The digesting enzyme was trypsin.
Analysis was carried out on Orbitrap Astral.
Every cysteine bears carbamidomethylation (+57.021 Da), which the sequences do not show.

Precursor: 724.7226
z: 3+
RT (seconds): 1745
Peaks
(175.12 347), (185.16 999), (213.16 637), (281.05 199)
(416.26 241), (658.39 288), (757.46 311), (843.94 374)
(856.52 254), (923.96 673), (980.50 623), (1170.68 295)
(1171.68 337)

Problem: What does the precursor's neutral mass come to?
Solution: From (m/z − 1.00728) × 3 we get 2171.146 Da.

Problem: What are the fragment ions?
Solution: 175.12 (y1 +R), 416.26 (y3 +LQ), 658.39 (y5 +IE), 757.46 (y6 +V), 856.52 (y7 +V), 1170.68 (y10 +GKE), 843.94 (y15++), 923.96 (y16++ +C), 980.50 (y17++ +L), 213.16 (b2 +VL), 185.16 (a2), 1171.68 (y10 iso1)

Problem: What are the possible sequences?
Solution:
- VLLCGCGELGKEVVIELQR: firm, 99%